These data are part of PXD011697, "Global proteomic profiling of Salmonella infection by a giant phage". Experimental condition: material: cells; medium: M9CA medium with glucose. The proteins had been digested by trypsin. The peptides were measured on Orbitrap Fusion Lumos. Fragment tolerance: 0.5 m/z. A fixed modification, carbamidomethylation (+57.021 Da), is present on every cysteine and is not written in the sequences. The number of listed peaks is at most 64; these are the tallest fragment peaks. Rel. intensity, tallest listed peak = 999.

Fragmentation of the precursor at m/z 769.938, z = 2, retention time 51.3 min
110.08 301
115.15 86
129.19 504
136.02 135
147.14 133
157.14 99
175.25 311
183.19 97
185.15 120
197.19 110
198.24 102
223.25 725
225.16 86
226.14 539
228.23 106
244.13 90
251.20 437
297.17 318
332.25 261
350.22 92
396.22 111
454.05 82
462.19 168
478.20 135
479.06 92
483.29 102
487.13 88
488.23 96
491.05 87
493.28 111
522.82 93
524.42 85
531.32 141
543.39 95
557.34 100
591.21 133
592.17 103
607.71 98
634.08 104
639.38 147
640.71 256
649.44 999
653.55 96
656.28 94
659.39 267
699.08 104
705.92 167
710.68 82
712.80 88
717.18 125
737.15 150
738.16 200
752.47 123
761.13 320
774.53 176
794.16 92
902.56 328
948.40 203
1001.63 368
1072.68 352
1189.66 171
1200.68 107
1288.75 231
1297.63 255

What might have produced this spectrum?
1) KLPQAVQDQGVTVR [very high, 99%]

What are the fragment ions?
157.14 y(1)-H2O | 175.25 y(1) | 225.16 b(2)-NH3 | 531.32 y(5) | 649.44 y(12)++ | 659.39 y(6) | 705.92 y(13)++ | 761.13 prec-H2O++ | 774.53 y(7) | 902.56 y(8) | 1001.63 y(9) | 1072.68 y(10) | 1200.68 y(11) | 1297.63 y(12)

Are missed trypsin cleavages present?
missed=1; after K1.

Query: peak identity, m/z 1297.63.
Assignment for m/z 1297.63: y(12), i.e. the last 12 residues (PQAVQDQGVTVR), charge 1+.